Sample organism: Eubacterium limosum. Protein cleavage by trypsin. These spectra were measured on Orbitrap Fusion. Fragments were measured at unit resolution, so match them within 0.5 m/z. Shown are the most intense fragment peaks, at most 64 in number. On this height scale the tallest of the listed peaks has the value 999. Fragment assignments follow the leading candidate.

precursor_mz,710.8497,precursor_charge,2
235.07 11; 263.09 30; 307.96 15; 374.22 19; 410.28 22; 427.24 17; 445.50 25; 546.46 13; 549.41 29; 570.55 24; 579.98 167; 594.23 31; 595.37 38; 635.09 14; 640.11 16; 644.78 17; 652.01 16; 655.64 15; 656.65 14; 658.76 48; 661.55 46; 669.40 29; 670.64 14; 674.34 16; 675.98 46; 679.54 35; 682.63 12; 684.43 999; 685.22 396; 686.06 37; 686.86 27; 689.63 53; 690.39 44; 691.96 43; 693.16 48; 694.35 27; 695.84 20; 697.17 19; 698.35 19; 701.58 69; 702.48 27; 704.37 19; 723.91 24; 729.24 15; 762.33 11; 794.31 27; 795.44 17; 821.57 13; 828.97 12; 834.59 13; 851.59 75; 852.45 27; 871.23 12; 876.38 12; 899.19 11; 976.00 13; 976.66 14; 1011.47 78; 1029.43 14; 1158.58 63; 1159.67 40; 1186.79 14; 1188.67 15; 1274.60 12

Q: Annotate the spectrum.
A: 374.22 [y4]; 794.31 [y8]; 1011.47 [y10]; 1158.58 [y11]; 579.98 [y11++]; 263.09 [b2]; 410.28 [b3]; 1274.60 [b12]; 795.44 [y8 13C]; 1159.67 [y11 13C]

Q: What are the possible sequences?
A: VYFC(cam)GTFTAGGLK
Estimated probability: 99%

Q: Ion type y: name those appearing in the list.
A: y4, y8, y10 and y11.